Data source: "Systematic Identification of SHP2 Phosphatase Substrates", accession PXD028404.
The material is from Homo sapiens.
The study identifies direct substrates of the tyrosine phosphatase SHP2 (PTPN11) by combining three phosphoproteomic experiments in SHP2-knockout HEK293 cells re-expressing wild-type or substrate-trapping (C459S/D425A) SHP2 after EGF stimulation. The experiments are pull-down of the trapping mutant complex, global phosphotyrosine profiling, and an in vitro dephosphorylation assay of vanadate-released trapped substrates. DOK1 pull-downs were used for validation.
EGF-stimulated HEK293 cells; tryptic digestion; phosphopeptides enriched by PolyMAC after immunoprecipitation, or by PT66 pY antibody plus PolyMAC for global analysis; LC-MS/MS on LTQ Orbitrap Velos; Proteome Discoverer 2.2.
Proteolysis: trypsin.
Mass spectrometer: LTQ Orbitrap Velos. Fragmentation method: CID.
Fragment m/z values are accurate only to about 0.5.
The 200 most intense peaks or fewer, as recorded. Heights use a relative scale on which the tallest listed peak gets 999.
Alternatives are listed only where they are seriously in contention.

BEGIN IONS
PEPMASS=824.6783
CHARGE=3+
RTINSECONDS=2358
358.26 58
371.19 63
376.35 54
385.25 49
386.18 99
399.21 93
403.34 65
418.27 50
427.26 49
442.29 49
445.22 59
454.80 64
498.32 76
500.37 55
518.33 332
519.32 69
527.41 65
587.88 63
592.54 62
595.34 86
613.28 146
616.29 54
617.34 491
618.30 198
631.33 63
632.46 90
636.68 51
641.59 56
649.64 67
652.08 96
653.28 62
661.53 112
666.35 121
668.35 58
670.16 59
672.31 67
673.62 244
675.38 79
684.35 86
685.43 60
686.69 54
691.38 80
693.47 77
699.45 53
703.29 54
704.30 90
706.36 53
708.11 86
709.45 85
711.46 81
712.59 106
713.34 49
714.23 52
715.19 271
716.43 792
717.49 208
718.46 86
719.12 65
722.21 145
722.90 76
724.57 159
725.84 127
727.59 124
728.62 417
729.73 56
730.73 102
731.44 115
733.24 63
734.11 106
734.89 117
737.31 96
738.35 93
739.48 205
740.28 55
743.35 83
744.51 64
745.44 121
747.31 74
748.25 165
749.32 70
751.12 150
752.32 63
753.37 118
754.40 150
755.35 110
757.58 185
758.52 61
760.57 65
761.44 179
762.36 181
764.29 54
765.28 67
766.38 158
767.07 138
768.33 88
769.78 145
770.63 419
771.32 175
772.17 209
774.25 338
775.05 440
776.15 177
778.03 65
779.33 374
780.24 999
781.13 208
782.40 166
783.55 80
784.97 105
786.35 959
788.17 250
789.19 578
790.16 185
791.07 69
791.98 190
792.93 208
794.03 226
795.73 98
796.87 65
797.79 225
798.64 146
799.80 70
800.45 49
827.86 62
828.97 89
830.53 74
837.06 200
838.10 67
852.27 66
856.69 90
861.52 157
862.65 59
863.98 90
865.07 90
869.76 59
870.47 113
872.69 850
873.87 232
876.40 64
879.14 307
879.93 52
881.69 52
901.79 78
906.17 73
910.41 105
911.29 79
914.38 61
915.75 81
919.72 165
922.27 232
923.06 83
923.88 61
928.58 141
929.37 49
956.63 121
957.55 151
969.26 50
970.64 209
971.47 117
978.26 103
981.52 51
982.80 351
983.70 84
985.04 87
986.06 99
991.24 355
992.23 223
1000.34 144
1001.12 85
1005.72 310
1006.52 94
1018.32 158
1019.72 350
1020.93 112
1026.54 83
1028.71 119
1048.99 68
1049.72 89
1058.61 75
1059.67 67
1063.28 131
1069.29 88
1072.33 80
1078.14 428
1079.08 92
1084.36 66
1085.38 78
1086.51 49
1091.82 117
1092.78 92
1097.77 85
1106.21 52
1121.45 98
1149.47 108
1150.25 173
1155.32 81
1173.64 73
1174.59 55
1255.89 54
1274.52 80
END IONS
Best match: SSGSGSS[Phospho]VADERVDY[Phospho]VVVDQQK 0.45; else SSGSGS[Phospho]SVADERVDY[Phospho]VVVDQQK 0.20; else SSGS[Phospho]GSSVADERVDY[Phospho]VVVDQQK 0.15; else S[Phospho]SGSGSSVADERVDY[Phospho]VVVDQQK 0.10
Source protein: GRB2-associated-binding protein 1 (GAB1, Q13480); Taxon: Homo sapiens
Identified fragments, assuming the first: 403.34 -> y3; 518.33 -> y4; 519.32 -> y4 isotope; 617.34 -> y5; 618.30 -> y5 isotope; 631.33 -> b8-98; 708.11 -> b14^2; 716.43 -> y6; 717.49 -> y6 isotope; 779.33 -> y12^2; 780.24 -> b15-98^2; 800.45 -> b9; 837.06 -> y13^2; 872.69 -> y14^2; 879.14 -> b16^2; 928.58 -> b17^2; 1005.72 -> y16^2; 1058.61 -> y8; 1173.64 -> y9; 1174.59 -> y9 isotope